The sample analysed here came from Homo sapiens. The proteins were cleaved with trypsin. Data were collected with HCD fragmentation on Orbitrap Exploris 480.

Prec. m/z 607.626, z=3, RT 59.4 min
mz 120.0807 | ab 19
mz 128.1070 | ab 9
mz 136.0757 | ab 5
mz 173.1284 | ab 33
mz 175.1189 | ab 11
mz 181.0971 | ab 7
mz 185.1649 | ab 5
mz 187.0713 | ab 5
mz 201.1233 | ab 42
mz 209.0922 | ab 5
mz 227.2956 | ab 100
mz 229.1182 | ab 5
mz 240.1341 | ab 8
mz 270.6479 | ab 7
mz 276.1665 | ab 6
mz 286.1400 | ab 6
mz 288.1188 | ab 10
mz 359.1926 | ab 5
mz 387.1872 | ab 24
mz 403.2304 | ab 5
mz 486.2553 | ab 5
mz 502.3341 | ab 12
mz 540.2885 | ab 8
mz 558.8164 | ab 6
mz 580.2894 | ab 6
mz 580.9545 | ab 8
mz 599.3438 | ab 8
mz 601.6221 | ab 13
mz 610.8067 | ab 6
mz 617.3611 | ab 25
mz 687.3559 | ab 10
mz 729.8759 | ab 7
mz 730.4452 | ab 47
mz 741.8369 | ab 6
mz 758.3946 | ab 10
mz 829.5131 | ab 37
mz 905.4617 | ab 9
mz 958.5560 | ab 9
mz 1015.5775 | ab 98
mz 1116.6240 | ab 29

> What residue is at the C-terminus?
Residue: arginine (R).

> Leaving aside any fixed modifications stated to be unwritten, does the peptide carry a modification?
Yes, specifically oxidation on M5.

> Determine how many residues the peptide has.
Length: 15 residues.

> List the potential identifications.
QPLDM(+15.99)SEVFAFHLDR [0.99]

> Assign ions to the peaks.
immonium F at 120.0807, y1 at 175.1189, b2-NH3 at 209.0922, y4(2+) at 270.6479, y3 at 403.2304, y4 at 540.2885, prec-H2O(3+) at 601.6221, y10(2+) at 610.8067, y5 at 687.3559, y12(2+) at 741.8369, y6 at 758.3946, y7 at 905.4617
Probable second peptide in the scan: VTGEVLDILTR (2+, m/z 608.35): b2 at 201.1233, y2 at 276.1665, b4 at 387.1872, b5 at 486.2553, y4 at 502.3341, b6 at 599.3438, y5 at 617.3611, y6 at 730.4452, y7 at 829.5131, y8 at 958.5560, y9 at 1015.5775, y10 at 1116.6240